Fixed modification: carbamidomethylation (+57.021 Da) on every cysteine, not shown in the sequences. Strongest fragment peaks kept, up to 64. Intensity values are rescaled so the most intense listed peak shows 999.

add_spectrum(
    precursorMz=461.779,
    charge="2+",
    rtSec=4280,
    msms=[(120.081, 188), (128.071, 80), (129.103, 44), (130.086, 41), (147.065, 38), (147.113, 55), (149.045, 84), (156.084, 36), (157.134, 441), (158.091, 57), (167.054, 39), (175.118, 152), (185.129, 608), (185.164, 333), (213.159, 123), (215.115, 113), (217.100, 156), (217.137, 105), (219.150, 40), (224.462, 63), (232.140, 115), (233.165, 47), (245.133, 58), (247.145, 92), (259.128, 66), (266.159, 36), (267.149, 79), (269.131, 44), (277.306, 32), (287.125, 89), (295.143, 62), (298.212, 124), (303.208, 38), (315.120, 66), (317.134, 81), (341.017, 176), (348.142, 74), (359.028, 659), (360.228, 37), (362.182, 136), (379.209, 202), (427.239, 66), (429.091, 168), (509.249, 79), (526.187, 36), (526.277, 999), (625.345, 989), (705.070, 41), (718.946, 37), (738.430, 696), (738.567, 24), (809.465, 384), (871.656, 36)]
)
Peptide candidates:
1) LAIVFFGR [0.99]
Elemental formula: C46H71N11O9; Intensity explained: 70%; Observed mass: 921.543 Da; Specificity: one end was not made by the enzyme
Fragment annotation: 175.118 y(1) | 232.140 y(2) | 379.209 y(3) | 526.277 y(4) | 625.345 y(5) | 738.430 y(6) | 809.465 y(7) | 185.129 b(2) | 298.212 b(3) | 158.091 y(1)-NH3 | 215.115 y(2)-NH3 | 362.182 y(3)-NH3 | 509.249 y(4)-NH3 | 157.134 a(2) | 185.164 int(IV-CO) | 213.159 int(IV) | 219.150 int(VF-CO) | 247.145 int(VF) | 267.149 int(FF-CO) | 295.143 int(FF) | 360.228 int(IVF) | 120.081 immonium F

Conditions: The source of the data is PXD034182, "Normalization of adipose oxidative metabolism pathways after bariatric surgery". The sample is from Homo sapiens. Conditions of this sample: material: subcutaneous abdominal adipose tissue; clinical group: morbid obesity; time: baseline (at surgery). The protein sample was treated with trypsin for digestion. Instrument and fragmentation method: Q Exactive HF, HCD.